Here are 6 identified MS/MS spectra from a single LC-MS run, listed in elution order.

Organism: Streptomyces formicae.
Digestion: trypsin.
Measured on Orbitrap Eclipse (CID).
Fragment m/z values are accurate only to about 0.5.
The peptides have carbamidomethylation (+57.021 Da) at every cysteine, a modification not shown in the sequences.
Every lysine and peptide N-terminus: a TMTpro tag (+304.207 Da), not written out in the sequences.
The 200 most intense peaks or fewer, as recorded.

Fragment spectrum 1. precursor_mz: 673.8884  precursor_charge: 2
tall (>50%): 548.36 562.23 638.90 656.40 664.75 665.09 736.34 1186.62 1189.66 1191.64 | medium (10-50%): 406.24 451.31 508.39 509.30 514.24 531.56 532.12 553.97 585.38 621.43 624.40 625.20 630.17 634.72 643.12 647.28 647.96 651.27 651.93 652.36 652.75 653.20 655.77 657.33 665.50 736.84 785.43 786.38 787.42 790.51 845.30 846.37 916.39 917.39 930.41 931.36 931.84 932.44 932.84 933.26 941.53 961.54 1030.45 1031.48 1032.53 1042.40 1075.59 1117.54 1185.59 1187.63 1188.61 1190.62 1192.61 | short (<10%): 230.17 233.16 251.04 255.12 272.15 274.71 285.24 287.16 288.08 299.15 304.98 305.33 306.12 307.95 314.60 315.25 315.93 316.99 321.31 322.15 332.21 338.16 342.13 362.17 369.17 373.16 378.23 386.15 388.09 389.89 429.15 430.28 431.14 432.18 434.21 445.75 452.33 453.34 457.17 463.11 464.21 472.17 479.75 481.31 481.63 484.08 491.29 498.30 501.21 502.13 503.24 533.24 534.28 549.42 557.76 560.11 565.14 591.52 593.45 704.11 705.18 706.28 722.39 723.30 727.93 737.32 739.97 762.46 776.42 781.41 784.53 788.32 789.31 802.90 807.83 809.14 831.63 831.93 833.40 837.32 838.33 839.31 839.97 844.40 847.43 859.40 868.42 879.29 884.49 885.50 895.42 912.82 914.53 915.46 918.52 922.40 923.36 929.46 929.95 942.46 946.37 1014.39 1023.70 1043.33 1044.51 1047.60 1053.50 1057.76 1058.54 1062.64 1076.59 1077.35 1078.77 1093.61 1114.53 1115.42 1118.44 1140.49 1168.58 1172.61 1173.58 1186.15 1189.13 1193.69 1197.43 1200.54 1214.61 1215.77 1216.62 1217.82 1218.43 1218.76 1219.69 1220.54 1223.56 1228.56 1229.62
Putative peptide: TGVLSAGANPR 0.90
Source protein: Gamma-glutamyltranspeptidase (KY5_6763, A0A291QJ89)
Identified fragments: y2-NH3 255.12, y2 272.15, a1 378.23, y3 386.15, b1 406.24, y4 457.17, y5 514.24, b3 562.23, y6 585.38, precursor-H2O^2 665.09, b5 762.46, y8 785.43, y8 isotope 786.38, b6 833.40, y9 884.49, y10 941.53, y10 isotope 942.46, b8 961.54, b9 1075.59, b9 isotope 1076.59, b10 1172.61, b10 isotope 1173.58

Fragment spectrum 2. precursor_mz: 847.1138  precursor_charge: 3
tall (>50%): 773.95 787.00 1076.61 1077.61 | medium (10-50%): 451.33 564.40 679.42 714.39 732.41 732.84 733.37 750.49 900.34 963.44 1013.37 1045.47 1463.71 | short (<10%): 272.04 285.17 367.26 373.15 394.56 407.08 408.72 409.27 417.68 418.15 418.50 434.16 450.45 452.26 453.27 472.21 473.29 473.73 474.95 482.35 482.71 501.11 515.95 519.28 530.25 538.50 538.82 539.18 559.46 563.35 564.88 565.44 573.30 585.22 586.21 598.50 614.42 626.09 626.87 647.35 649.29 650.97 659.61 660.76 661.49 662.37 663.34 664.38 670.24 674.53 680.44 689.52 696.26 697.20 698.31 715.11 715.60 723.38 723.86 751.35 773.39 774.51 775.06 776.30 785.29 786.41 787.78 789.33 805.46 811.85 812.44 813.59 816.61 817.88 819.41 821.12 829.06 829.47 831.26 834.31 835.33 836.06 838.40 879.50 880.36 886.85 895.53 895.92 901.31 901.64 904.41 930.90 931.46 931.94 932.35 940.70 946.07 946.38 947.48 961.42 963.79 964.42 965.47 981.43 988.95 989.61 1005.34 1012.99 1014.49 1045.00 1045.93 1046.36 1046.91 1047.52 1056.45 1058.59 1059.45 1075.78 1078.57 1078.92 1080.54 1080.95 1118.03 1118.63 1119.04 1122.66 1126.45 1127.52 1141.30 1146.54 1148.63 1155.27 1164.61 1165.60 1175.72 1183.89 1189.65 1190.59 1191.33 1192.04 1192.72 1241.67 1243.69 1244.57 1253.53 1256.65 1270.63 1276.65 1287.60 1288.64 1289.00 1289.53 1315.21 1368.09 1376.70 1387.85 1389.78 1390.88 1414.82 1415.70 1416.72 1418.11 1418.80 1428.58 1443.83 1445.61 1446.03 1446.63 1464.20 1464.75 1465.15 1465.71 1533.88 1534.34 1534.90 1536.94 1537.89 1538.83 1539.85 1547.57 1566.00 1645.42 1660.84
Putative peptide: EEVATEIPDSGDLEADLK 0.99
Source protein: Transcriptional regulator, TetR family (KY5_2280c, A0A291Q6X3)
Identified fragments: y1 451.33, y1 isotope 452.26, y2 564.40, y3 679.42, y3 isotope 680.44, y11^2 732.84, y4 750.49, y4 isotope 751.35, b12^2 773.95, y5 879.50, y5 isotope 880.36, b6 963.44, y16^2 or b16^2 988.95, b17^2 1045.47, b7 1076.61, b7 isotope 1077.61, y8 1164.61, y8 isotope 1165.60, b9 1288.64, y11 1463.71

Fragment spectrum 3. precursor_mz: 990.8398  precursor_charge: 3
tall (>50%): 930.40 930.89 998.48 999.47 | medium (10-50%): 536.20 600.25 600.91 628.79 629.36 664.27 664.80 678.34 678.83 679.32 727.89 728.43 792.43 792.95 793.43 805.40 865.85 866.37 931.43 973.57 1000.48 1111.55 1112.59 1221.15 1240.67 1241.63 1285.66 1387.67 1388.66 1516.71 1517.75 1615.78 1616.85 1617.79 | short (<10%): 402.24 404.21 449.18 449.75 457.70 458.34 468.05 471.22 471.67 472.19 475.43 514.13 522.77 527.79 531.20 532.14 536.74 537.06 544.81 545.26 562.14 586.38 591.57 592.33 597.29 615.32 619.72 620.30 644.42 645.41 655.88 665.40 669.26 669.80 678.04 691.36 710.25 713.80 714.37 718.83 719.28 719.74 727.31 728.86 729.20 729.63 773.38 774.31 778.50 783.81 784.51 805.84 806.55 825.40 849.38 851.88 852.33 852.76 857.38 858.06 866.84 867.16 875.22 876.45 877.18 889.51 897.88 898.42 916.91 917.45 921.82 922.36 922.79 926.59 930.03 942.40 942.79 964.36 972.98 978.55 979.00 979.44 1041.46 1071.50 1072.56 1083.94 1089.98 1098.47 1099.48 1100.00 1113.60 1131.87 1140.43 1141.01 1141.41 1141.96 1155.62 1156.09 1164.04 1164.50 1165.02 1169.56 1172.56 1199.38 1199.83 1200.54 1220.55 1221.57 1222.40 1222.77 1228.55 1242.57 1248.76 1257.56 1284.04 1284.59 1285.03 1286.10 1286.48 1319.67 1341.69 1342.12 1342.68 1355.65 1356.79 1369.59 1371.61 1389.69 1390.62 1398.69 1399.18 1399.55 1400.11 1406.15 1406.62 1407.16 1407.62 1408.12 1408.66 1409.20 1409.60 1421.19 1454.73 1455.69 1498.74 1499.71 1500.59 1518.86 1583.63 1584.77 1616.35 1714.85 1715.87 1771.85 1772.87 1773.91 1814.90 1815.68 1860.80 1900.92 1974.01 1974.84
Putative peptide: VASENHEQGVVEFELPQEIEINR 0.99
Source protein: Chaperone protein DnaK (KY5_6294c, A0A291QIA0)
Identified fragments: y3 402.24, b1 404.21, y4 531.20, y4 isotope 532.14, b7^2 536.20, b8^2 600.25, b9^2 628.79, y5 644.42, y5 isotope 645.41, b10^2 678.34, b4 691.36, b11^2 727.89, y6 773.38, b12^2 792.43, b5 805.40, y14^2 858.06, b13^2 866.37, b14^2 930.89, b6 942.40, y8 998.48, y8 isotope 999.47, b7 1071.50, b7 isotope 1072.56, y9 1111.55, y9 isotope 1112.59, b18^2 1164.04, b19^2 1220.55, y10 1240.67, y10 isotope 1241.63, b21^2 1342.12, b10 1355.65, b10 isotope 1356.79, y11 1387.67, b11 1454.73, b11 isotope 1455.69, y12-H2O 1498.74, y12 1516.71, y13 1615.78, y15 1771.85

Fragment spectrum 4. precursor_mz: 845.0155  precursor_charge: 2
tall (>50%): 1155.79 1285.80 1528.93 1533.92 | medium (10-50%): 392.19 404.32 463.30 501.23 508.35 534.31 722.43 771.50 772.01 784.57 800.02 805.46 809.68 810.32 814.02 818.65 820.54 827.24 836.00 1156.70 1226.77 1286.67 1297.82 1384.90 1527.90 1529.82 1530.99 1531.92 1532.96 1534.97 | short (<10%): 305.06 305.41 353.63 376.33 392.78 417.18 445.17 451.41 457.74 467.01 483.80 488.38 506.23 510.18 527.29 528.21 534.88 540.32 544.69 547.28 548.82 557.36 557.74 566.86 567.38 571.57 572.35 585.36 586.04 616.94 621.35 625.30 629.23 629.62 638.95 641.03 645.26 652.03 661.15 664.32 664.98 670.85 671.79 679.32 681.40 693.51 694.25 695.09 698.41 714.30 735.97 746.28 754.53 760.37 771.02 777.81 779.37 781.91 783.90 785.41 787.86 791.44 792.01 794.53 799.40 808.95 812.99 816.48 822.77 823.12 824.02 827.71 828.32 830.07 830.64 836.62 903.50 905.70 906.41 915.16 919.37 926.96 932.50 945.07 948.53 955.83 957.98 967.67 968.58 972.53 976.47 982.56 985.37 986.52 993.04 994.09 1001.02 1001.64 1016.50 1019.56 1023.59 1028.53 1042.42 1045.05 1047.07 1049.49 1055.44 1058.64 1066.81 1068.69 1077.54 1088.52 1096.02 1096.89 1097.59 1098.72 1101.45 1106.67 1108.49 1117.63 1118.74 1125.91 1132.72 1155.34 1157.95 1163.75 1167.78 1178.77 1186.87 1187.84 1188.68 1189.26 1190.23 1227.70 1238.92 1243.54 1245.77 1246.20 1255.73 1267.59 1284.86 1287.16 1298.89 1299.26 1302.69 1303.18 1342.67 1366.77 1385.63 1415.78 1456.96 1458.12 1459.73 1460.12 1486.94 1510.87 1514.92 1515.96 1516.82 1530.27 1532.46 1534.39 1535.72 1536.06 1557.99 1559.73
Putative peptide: SAAPSTLSLLGLVR 0.99
Source protein: Mini-circle protein (KY5_7013c, A0A291QJZ7)
Identified fragments: b1 392.19, b2 463.30, b3 534.31, y5-NH3 540.32, y5 557.36, a6 791.44, precursor-H2O^2 836.00, b7 932.50, b8 1019.56, y10 1058.64, b9 1132.72, y11 1155.79, y11 isotope 1156.70, y12 1226.77, b10 1245.77, y13 1297.82, y13 isotope 1298.89, b11 1302.69, b12 1415.78, b13 1514.92, b13 isotope 1515.96

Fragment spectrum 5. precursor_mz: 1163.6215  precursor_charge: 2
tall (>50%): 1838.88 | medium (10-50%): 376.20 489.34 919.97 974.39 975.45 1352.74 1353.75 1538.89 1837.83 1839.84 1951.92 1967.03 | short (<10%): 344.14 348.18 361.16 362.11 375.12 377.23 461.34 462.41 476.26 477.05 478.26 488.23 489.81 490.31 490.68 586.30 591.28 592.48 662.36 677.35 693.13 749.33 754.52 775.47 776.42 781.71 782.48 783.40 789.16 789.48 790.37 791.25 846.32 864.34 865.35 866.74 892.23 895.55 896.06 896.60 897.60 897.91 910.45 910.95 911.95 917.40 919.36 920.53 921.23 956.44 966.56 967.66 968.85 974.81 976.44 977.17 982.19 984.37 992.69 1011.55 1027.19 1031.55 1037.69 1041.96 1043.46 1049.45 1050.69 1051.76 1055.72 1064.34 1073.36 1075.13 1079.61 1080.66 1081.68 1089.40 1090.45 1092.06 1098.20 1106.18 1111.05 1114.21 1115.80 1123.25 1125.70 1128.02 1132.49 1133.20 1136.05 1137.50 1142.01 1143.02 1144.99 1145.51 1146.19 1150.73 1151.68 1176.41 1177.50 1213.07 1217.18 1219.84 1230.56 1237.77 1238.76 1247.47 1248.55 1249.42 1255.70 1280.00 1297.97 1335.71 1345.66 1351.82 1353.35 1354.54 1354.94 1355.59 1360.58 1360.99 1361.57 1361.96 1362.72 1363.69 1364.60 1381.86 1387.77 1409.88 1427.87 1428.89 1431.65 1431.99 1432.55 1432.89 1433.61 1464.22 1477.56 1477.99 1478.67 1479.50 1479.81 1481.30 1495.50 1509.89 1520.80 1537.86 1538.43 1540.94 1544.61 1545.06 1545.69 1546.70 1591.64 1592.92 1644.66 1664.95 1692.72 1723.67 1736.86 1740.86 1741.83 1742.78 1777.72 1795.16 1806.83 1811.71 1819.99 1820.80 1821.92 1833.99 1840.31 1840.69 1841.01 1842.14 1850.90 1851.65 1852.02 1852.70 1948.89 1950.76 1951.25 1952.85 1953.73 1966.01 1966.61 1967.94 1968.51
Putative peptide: ALPPVLALASDGQPTDDWR 0.99
Source protein: Tellurium resistance protein (KY5_6287, A0A291QIN6)
Identified fragments: a1 348.18, y2 361.16, y2 isotope 362.11, b1 376.20, b1 isotope 377.23, a2 461.34, y3 476.26, b2 489.34, b5 782.48, y6 789.48, b6 895.55, b7 966.56, b7 isotope 967.66, y8 974.39, b8 1079.61, b8 isotope 1080.66, y9 1089.40, y9 isotope 1090.45, b9 1150.73, y10 1176.41, y10 isotope 1177.50, y11 1247.47, b11 1352.74, y12 1360.58, y13 1431.65, b13 1537.86, y14 1544.61, y16 1740.86, y17-NH3 1820.80, y17-NH3 isotope 1821.92, y17 1837.83, b17 1966.01

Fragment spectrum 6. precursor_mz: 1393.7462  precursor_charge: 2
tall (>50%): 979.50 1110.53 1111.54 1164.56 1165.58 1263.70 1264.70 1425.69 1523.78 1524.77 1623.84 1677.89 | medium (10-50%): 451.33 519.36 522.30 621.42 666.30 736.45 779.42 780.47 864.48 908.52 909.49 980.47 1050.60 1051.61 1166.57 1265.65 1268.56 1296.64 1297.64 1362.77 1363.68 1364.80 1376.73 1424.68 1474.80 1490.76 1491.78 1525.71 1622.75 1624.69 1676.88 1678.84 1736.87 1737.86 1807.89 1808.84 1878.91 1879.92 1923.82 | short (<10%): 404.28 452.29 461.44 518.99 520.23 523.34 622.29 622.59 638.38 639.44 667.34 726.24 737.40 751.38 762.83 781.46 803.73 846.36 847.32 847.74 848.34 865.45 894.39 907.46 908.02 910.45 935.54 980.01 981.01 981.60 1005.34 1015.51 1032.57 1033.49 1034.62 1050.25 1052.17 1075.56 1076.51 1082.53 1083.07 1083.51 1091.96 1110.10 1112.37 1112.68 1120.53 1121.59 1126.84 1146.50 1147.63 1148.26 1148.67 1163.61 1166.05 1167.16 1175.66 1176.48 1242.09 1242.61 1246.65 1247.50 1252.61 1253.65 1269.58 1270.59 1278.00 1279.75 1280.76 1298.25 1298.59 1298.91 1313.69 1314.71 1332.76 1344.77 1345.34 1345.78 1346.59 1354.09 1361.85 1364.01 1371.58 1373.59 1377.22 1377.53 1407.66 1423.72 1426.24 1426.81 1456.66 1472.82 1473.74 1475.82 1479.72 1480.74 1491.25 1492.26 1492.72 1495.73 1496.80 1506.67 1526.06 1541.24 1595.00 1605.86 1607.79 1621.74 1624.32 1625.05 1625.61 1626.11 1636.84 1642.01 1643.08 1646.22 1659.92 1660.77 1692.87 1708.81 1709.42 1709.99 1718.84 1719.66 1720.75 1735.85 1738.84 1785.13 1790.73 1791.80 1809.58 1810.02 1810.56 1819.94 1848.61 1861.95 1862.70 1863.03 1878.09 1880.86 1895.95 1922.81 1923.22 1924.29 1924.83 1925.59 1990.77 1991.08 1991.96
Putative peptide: VDFIEAMWQVVNWQDVAK 0.99
Identified fragments: b1 404.28, y1 451.33, y1 isotope 452.29, b2 519.36, b2 isotope 520.23, y2 522.30, y2 isotope 523.34, y3 621.42, y3 isotope 622.29, a3 638.38, b3 666.30, b3 isotope 667.34, y4 736.45, y4 isotope 737.40, a4 751.38, b4 779.42, b4 isotope 780.47, y5 864.48, y5 isotope 865.45, b5 908.52, b5 isotope 909.49, b6 979.50, y6-NH3 1033.49, y6-NH3 isotope 1034.62, y6 1050.60, y6 isotope 1051.61, a7 1082.53, b7 1110.53, b7 isotope 1111.54, y7-NH3 1147.63, y7 1164.56, y7 isotope 1165.58, y8-NH3 1246.65, y8 1263.70, a8 1268.56, b8 1296.64, b8 isotope 1297.64, y9-H2O 1344.77, y9-NH3 1345.78, y9-NH3 isotope 1346.59, y9 1362.77, y9 isotope 1363.68, b9-NH3 1407.66, b9 1424.68, y10-NH3 1473.74, y10 1490.76, a10 1495.73, b10-NH3 1506.67, b10 1523.78, b10 isotope 1524.77, b11-NH3 1605.86, b11 1622.75, y11-NH3 1659.92, y11-NH3 isotope 1660.77, y11 1676.88, b12 1736.87, y12 1807.89, y13 1878.91